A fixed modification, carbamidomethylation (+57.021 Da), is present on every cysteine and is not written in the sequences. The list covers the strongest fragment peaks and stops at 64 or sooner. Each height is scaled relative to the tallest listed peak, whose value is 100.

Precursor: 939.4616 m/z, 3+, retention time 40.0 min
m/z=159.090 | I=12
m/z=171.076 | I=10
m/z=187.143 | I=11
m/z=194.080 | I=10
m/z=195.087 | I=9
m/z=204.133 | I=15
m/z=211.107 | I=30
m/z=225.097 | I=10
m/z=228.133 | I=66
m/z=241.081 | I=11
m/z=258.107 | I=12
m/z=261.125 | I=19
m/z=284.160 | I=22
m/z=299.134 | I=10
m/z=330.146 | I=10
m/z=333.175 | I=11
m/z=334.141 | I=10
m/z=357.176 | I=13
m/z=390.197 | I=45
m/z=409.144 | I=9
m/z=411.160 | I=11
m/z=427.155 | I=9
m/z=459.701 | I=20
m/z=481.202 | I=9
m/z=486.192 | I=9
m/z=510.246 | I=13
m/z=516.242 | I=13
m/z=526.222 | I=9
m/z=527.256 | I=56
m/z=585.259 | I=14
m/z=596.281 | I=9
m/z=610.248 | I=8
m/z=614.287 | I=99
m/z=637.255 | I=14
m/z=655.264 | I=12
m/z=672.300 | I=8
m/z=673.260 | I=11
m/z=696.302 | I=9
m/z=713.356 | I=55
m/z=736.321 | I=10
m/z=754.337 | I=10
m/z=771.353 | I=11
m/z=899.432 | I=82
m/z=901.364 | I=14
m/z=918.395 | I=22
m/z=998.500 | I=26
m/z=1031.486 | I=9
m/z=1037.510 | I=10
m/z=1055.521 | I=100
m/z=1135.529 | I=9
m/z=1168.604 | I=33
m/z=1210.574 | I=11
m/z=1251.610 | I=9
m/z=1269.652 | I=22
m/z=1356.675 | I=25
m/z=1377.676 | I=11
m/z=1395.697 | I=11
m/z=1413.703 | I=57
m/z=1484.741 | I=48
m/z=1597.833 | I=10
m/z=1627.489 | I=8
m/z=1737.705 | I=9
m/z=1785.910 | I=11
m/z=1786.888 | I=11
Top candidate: VQENNSVM[+15.9949]LSTLAGSTLGVWVSHGEGK (99%)
Chemical formula: C120H194N34O42S | Backbone bonds with an ion: 21 of 26 | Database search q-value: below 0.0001 | Organism: Flavobacterium johnsoniae | Neutral mass: 2815.363 Da
Fragment ions:
m/z=159.090 | I=12 | annotation=imm. W
m/z=171.076 | I=10 | annotation=?
m/z=187.143 | I=11 | annotation=?
m/z=194.080 | I=10 | annotation=?
m/z=195.087 | I=9 | annotation=int. HG
m/z=204.133 | I=15 | annotation=y2
m/z=211.107 | I=30 | annotation=b2-NH3
m/z=225.097 | I=10 | annotation=int. SH
m/z=228.133 | I=66 | annotation=b2
m/z=241.081 | I=11 | annotation=?
m/z=258.107 | I=12 | annotation=int. QE
m/z=261.125 | I=19 | annotation=int. M[+15.9949]L
m/z=284.160 | I=22 | annotation=?
m/z=299.134 | I=10 | annotation=y6-NH3++
m/z=330.146 | I=10 | annotation=?
m/z=333.175 | I=11 | annotation=y3
m/z=334.141 | I=10 | annotation=int. SVM[+15.9949]
m/z=357.176 | I=13 | annotation=b3
m/z=390.197 | I=45 | annotation=y4
m/z=409.144 | I=9 | annotation=?
m/z=411.160 | I=11 | annotation=int. SHGE
m/z=427.155 | I=9 | annotation=?
m/z=459.701 | I=20 | annotation=?
m/z=481.202 | I=9 | annotation=?
m/z=486.192 | I=9 | annotation=int. QENN
m/z=510.246 | I=13 | annotation=int. WVSH
m/z=516.242 | I=13 | annotation=?
m/z=526.222 | I=9 | annotation=?
m/z=527.256 | I=56 | annotation=y5
m/z=585.259 | I=14 | annotation=b5
m/z=596.281 | I=9 | annotation=y6-H2O
m/z=610.248 | I=8 | annotation=?
m/z=614.287 | I=99 | annotation=y6
m/z=637.255 | I=14 | annotation=?
m/z=655.264 | I=12 | annotation=b6-NH3
m/z=672.300 | I=8 | annotation=?
m/z=673.260 | I=11 | annotation=?
m/z=696.302 | I=9 | annotation=?
m/z=713.356 | I=55 | annotation=y7
m/z=736.321 | I=10 | annotation=?
m/z=754.337 | I=10 | annotation=b7-NH3
m/z=771.353 | I=11 | annotation=b7
m/z=899.432 | I=82 | annotation=y8
m/z=901.364 | I=14 | annotation=b8-NH3
m/z=918.395 | I=22 | annotation=b8
m/z=998.500 | I=26 | annotation=y9
m/z=1031.486 | I=9 | annotation=b9
m/z=1037.510 | I=10 | annotation=y10-H2O
m/z=1055.521 | I=100 | annotation=y10
m/z=1135.529 | I=9 | annotation=?
m/z=1168.604 | I=33 | annotation=y11
m/z=1210.574 | I=11 | annotation=?
m/z=1251.610 | I=9 | annotation=?
m/z=1269.652 | I=22 | annotation=y12
m/z=1356.675 | I=25 | annotation=y13
m/z=1377.676 | I=11 | annotation=?
m/z=1395.697 | I=11 | annotation=y14-H2O
m/z=1413.703 | I=57 | annotation=y14
m/z=1484.741 | I=48 | annotation=y15
m/z=1597.833 | I=10 | annotation=y16
m/z=1627.489 | I=8 | annotation=?
m/z=1737.705 | I=9 | annotation=?
m/z=1785.910 | I=11 | annotation=y18
m/z=1786.888 | I=11 | annotation=?

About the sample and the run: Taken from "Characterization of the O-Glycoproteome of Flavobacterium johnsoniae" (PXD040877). This sample is of Flavobacterium johnsoniae UW101 origin. Recorded for this sample: strain: UW101; material: soluble fraction; extract: SDS-PAGE gel bands, trypsin digest. Digestion of the proteins employed trypsin. Note that the instrument was Orbitrap Fusion Lumos.